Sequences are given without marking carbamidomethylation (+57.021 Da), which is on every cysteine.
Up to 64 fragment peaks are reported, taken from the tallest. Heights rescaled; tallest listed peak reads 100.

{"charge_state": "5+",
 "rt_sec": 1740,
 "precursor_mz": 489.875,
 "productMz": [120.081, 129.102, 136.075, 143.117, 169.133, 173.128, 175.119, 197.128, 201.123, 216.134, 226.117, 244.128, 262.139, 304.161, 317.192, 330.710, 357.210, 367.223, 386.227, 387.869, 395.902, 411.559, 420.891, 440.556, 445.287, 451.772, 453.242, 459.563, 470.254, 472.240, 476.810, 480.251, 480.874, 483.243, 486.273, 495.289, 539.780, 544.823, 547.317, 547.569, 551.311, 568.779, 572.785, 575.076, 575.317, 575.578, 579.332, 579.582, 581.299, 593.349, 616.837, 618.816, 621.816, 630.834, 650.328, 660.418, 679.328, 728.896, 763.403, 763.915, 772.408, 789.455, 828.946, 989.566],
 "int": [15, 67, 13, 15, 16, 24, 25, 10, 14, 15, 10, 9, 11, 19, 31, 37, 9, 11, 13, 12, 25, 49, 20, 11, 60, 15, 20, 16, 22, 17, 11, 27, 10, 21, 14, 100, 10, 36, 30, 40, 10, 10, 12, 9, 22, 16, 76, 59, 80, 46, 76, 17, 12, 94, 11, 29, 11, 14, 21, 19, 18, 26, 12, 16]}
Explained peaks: 175.119: y(1), 317.192: y(3), 445.287: y(4), 660.418: y(6), 330.710: y(6)++, 789.455: y(7), 451.772: y(8)++, 989.566: y(9), 495.289: y(9)++, 544.823: y(10)++, 593.349: y(11)++, 395.902: y(11)+++, 581.299: b(9)++, 387.869: b(9)+++, 630.834: b(10)++, 420.891: b(10)+++, 453.242: b(11)+++, 728.896: b(12)++, 772.408: b(13)++, 828.946: b(14)++, 386.227: y(7)-H2O++, 572.785: b(9)-NH3++, 763.403: b(13)-H2O++, 169.133: int(VP-CO), 173.128: int(SL-CO), 197.128: int(VP), 201.123: int(SL), 216.134: int(SK), 120.081: F immonium
Possible peptides:
- MQKRAERFNVPVSLESKKAAR (confidence 0.99)
Intensity explained: 52% | Cleavages seen: 10 of 20 | Protein: SAP domain-containing ribonucleoprotein (SARNP, P82979) | Protein positions: 103-123 | Organism: Homo sapiens | Observed mass: 2444.339 Da

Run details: Material from Homo sapiens was analysed. The proteins were cleaved with trypsin. The technique used to fragment the peptides was HCD.